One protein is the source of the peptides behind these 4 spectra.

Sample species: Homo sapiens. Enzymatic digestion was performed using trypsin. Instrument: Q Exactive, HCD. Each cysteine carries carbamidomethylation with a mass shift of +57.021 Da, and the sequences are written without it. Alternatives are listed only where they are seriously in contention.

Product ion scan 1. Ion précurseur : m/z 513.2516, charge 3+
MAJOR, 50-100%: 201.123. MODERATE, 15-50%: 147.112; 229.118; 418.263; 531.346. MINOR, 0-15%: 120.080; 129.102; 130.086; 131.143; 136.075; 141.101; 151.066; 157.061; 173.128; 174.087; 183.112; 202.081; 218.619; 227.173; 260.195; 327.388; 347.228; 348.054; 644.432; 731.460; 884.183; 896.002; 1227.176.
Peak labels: y(1) +K (147.11); y(2) +L (260.20); y(3) +S (347.23); y(4) +A (418.26); y(5) +L (531.35); y(6) +I (644.43); y(7) +S (731.46); b(2) +DL (229.12); y(1)-H2O (129.10); y(1)-NH3 (130.09); a(2) (201.12); int(NS-CO) (174.09); int(NS) (202.08); int(IL) (227.17)
Matches:
  DLNSDM(ox)DSILASLK (firm)

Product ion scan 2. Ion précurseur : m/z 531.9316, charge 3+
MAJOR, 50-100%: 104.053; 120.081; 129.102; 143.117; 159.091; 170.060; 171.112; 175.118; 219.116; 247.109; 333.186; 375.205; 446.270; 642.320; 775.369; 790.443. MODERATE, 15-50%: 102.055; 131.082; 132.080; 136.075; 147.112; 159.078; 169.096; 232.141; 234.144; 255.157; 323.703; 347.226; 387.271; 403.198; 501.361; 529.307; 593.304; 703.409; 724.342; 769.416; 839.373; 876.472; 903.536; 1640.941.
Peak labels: y(1) +R (175.12); y(2) +G (232.14); y(3) +T (333.19); y(4) +L (446.27); y(5) +M(ox) (593.30); y(6) +M (724.34); y(7) +D (839.37); b(2) +M(ox)V (247.11); b(4) +GV (403.20); b(7) +PAA (642.32); y(5)-CH4SO (529.31); y(7)-CH4SO (775.37); a(2) (219.12); a(4) (375.21); immonium M (104.05)
Matches:
  M(ox)VGVPAALDMM(ox)LTGR (firm)

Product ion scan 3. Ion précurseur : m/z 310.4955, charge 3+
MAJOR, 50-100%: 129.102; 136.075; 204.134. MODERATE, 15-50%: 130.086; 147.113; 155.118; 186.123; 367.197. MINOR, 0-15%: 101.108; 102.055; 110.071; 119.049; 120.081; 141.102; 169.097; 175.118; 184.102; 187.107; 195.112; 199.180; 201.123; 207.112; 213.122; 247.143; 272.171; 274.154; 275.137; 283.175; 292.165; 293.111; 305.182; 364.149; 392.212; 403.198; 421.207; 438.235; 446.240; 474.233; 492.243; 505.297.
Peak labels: y(1) +K (147.11); y(2) +G (204.13); y(3) +Y (367.20); y(3)(2+) (184.10); y(4) +A (438.24); b(2) +KY (292.17); b(3) +E (421.21); b(4) +A (492.24); y(1)-H2O (129.10); y(1)-NH3 (130.09); y(2)-H2O (186.12); y(2)-NH3 (187.11); b(2)-H2O (274.15); b(2)-NH3 (275.14); b(3)-H2O (403.20); b(4)-H2O (474.23); a(1) (101.11); int(YE) (293.11); int(YEA) (364.15); immonium E (102.06); immonium Y (136.08)
Matches:
  KYEAAYGK (firm)

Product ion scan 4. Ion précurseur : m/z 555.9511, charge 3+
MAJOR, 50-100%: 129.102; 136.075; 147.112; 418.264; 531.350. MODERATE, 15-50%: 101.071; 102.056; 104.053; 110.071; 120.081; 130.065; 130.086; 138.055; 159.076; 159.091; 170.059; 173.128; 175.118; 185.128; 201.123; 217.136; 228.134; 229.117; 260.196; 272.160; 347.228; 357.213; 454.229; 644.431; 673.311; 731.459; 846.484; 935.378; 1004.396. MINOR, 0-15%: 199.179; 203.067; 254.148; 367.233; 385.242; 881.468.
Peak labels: y(1) +K (147.11); y(2) +L (260.20); y(3) +S (347.23); y(4) +A (418.26); y(5) +L (531.35); y(6) +I (644.43); y(7) +S (731.46); y(8) +D (846.48); b(3) +KDL (357.21); b(6) +NSD (673.31); b(8) +M(ox)D (935.38); y(1)-H2O (129.10); y(1)-NH3 (130.09); y(4)-NH3(2+) (201.12); b(4)-NH3 (454.23); b(9)-H2O (1004.40); int(AS) (159.08); int(LA) (185.13); int(SD) (203.07); int(LN) (228.13); int(DL) (229.12); int(LAS-H2O) (254.15); int(LAS) (272.16); int(SILA) (385.24); immonium M (104.05)
Matches:
  KDLNSDM(ox)DSILASLK (firm)

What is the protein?
Trifunctional enzyme subunit alpha, mitochondrial (HADHA, P40939).

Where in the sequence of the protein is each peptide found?
MVGVPAALDMMLTGR (191-205), KDLNSDMDSILASLK (646-660), DLNSDMDSILASLK (647-660), KYEAAYGK (735-742).

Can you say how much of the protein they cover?
They cover 5% of the protein, 38 of its 763 residues.